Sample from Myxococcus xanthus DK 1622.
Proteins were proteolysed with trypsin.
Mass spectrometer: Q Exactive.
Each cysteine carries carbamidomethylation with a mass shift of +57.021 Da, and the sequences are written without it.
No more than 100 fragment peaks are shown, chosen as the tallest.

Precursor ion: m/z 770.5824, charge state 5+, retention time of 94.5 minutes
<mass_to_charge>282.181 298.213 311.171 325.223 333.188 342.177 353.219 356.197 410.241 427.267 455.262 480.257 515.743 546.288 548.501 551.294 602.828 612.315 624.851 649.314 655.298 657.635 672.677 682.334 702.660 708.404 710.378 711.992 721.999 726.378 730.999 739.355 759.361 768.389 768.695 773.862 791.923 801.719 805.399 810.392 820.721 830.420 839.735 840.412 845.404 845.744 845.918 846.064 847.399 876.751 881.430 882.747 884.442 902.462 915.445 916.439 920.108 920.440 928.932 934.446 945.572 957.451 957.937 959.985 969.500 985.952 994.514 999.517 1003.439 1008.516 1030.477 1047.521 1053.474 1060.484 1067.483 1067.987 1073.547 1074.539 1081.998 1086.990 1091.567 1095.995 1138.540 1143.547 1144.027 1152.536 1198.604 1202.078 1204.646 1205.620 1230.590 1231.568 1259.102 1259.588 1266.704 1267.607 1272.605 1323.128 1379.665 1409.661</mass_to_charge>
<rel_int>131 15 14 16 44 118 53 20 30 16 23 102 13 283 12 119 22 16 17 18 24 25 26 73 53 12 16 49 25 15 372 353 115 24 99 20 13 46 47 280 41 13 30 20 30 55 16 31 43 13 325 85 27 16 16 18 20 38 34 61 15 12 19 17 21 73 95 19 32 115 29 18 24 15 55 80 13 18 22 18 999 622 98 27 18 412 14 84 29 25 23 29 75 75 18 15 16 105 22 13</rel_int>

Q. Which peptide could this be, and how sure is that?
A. GKGGSMHIFDIEHHFYGGYGIVGGQIPLAAGMAFASR
Probability: 99%

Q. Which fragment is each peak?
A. {"y11": 1091.57, "b20 2+": 1096.00, "b21 2+": 1152.54, "b20 3+": 731.00, "y7": 739.36, "y9": 881.43, "y11 2+": 546.29, "y8": 810.39, "internal-PLA": 282.18, "y5": 551.29, "internal-VGGQ": 342.18, "b25 2+": 1323.13, "y4": 480.26, "b21 3+": 768.70, "y10": 994.51, "b22 2+": 1202.08, "b19 2+ M+1": 1067.99, "b24 2+": 1259.10, "y6": 682.33, "b18 2+": 985.95, "b19 2+": 1067.48, "internal-PLAA": 353.22, "b19 3+": 711.99, "b22 3+": 801.72, "y3": 333.19, "b15 2+": 847.40, "b23 3+": 820.72, "b26 3+ M+1": 920.44, "b16 2+": 928.93, "b24 3+": 839.74, "internal-PLAAG": 410.24, "y12": 1204.65, "b10": 1030.48, "b18 3+": 657.64, "b8": 768.39, "b7": 655.30, "b23 2+": 1230.59, "y12 2+": 602.83, "b26 2+": 1379.67, "b14 2+": 773.86, "b26 3+": 920.11, "b20-H2O 2+": 1086.99, "y11-NH3": 1074.54, "b21-NH3 2+": 1144.03, "b9": 915.45, "b12": 1272.61, "b13": 1409.66, "b10 2+": 515.74, "y11-H2O": 1073.55}

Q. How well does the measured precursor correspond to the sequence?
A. The deviation from the calculated m/z of 770.5816 is +1.1 ppm.

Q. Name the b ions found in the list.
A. b7, b8, b9, b10, b12, b13, b14, b15, b16, b18, b19, b20, b21, b22, b23, b24, b25 and b26.

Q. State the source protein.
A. Pyruvate dehydrogenase E1 component subunit alpha (pdhA, Q1D8Y8), residues 113 to 149.